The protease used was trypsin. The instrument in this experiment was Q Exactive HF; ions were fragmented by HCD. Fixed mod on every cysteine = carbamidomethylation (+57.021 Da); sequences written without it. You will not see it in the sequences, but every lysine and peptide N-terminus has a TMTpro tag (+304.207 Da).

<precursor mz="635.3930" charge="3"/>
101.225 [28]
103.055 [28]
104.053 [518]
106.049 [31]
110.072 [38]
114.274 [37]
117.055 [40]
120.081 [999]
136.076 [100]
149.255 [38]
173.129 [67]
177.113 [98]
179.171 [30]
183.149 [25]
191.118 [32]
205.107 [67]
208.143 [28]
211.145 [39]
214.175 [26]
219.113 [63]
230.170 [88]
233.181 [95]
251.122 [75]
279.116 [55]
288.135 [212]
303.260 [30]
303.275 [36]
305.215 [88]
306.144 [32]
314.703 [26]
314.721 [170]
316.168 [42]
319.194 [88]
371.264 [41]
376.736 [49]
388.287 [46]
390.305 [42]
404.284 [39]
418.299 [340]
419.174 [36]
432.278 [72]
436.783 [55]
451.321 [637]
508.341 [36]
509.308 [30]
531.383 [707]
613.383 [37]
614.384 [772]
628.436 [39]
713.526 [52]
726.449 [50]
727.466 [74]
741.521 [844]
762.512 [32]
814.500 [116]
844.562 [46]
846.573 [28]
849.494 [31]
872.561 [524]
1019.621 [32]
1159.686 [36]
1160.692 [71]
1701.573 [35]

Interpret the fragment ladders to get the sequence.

Charge 3+ and m/z 635.3930 put the neutral mass of the precursor at 1903.157 Da.

y series, read from the C-terminus, beginning at water plus a proton (19.018):
y1 451.321: +432.303 = K(+304.21)
y2 614.384: +163.063 = Y
y3 727.466: +113.082 = L/I
y4 814.500: +87.034 = S
Beyond the last y ion, up to the whole peptide (MH+): 1089.66 = a gap, not read here

b series, reading in from the N-terminus, initial value a proton (1.007):
b1 418.299: +417.292 = L/I with the terminal +304.21
b2 531.383: +113.084 = L/I
b3 628.436: +97.053 = P
b4 741.521: +113.085 = L/I
b5 872.561: +131.040 = M
b6 1019.621: +147.060 = F

Across the two ladders, b 1019.621 to the complement of y 814.500: 71.05 = A

The spectrum is assigned to ILPIMFASLYK, calculated mass 1903.150 Da. These steps cannot tell L from I.

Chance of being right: 0.99
Peaks accounted for:
451.321	y(1)+
614.384	y(2)+
727.466	y(3)+
814.500	y(4)+
418.299	b(1)+
531.383	b(2)+
628.436	b(3)+
741.521	b(4)+
872.561	b(5)+
1019.621	b(6)+
1159.686	b(8)-H2O+
390.305	a(1)+
713.526	a(4)+
844.562	a(5)+
183.149	int LP-CO
191.118	int FA-CO
211.145	int LP
219.113	int FA
251.122	int MF-CO
279.116	int MF
288.135	int FAS-H2O
306.144	int FAS
104.053	immonium M
120.081	immonium F
136.076	immonium Y
305.215	cleaved tag